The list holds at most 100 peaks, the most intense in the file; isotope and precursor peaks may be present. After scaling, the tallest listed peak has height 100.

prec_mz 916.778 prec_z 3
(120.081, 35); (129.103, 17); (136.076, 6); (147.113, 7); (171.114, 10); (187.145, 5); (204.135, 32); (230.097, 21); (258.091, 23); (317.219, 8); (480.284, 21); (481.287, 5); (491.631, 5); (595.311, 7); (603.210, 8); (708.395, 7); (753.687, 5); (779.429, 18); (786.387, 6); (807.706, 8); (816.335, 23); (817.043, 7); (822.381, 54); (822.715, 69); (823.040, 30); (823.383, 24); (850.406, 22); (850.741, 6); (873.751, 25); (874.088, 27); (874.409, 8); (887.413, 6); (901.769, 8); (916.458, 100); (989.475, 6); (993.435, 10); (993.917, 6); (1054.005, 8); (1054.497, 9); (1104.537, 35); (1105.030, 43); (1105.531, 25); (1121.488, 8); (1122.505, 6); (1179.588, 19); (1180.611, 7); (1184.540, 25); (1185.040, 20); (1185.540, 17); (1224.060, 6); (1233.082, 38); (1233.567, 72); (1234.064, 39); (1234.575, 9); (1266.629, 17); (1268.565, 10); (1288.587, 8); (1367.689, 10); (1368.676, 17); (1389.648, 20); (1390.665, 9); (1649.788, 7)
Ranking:
1. IGIPC[+57.0215]TEDNVFITSGSQQALDYLGK with a sodium ion in place of a proton (+21.982 Da); the site is not settled 90%
Protein: Aminotransferase, class I (BruAb1_1374, Q57CC9) | Protein's organism: Brucella abortus
Interpreted peaks:
y22³⁺ 13C	822.715
y22³⁺	822.381
y20²⁺ 13C	1105.030
y22²⁺	1233.082
y20²⁺	1104.537
F immonium	120.081
y2	204.135
y20²⁺ 13C2	1105.531
y21²⁺	1184.540
int PC[+57.0215]	258.091
int PC[+57.0215]-CO	230.097
y4	480.284
y21²⁺ 13C	1185.040
y11	1179.588
y7	779.429
y1-H2O	129.103
y12	1266.629
y21²⁺ 13C2	1185.540
b2	171.114
y13	1367.689
b11	1268.565
y3	317.219
y19²⁺	1054.005
b10	1121.488
y5	595.311
y6	708.395
y1	147.113
y18²⁺	989.475
y22-H2O²⁺	1224.060
Y immonium	136.076
y4 13C	481.287

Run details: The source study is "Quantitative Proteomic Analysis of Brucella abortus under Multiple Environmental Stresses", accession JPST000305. Taxonomy: Brucella abortus. Experimental condition: strain: 104-M; material: cells. Digested with trypsin. Which instrument? Q Exactive.